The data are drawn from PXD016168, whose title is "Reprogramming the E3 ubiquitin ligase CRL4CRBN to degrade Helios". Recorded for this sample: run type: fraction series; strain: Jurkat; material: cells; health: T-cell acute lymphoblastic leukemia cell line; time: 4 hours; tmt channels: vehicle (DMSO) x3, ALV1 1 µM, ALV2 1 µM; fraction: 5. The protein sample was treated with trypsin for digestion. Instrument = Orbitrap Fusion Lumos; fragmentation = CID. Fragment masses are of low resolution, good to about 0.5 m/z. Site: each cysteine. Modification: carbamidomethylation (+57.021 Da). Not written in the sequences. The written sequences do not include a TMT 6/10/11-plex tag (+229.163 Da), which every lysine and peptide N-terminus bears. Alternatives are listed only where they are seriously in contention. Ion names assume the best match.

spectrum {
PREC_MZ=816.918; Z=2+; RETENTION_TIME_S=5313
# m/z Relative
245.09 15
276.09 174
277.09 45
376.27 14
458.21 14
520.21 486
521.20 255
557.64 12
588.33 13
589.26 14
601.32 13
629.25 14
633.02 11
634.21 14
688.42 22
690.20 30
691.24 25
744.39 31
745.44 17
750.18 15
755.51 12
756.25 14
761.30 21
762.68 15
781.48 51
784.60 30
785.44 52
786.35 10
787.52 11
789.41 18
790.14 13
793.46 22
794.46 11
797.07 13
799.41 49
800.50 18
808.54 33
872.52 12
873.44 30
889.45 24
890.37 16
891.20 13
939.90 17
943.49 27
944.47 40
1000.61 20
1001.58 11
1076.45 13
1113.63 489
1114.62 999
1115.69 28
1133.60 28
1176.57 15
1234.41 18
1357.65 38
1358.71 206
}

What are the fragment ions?
y2 276.09; y4 520.21; y6 690.20; y7 761.30; y8 889.45; b6 744.39; b7 872.52; b8 943.49; b9 1000.61; b10 1113.63; b12 1357.65; b6 M+1 745.44; y8 M+1 890.37; b9 M+1 1001.58

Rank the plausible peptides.
AVSTGVQAGIPM[+15.9949]PC
Estimated confidence: 99%

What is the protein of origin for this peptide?
6-phosphogluconate dehydrogenase, decarboxylating (PGD, P52209), residues 409 to 422.

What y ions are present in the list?
y2, y4, y6, y7 and y8.

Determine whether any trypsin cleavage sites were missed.
It has none.

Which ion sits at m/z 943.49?
The peak at m/z 943.49 belongs to b8, i.e. the first 8 residues (AVSTGVQA), charge 1+.